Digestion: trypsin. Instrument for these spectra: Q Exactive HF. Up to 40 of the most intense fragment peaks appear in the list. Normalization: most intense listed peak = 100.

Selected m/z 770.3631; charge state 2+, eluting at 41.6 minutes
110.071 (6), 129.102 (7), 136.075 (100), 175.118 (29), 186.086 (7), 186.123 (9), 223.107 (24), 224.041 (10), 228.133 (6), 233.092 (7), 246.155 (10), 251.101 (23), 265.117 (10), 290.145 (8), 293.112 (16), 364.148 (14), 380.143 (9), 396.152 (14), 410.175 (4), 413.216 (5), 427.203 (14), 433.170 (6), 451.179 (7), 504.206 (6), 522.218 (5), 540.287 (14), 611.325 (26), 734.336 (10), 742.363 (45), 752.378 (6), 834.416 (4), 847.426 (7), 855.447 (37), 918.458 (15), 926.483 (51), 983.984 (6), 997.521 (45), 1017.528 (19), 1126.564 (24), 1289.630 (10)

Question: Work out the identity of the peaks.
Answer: y1 +R (175.12), y2 +D (290.15), y3 +H (427.20), y4 +L (540.29), y5 +A (611.33), y6 +M (742.36), y7 +L (855.45), y8 +A (926.48), y9 +A (997.52), y10 +E (1126.56), y11 +Y (1289.63), b2 +YS (251.10), y3-NH3 (410.18), b2-H2O (233.09), b3-H2O (396.15), a2 (223.11), int(YE-CO) (265.12), int(YE) (293.11), int(YEA) (364.15), int(SYE) (380.14), int(SYEA) (451.18), immonium H (110.07), immonium Y (136.08)

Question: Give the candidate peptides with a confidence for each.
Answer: YSYEAALMALHDR
Estimated confidence: near certain

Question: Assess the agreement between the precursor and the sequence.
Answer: The theoretical m/z is 770.3667, which gives an error of -4.6 ppm.

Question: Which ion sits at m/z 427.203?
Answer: The signal at m/z 427.203 is annotated y3: the last 3 residues (HDR), charge 1+.

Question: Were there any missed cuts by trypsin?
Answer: There are none.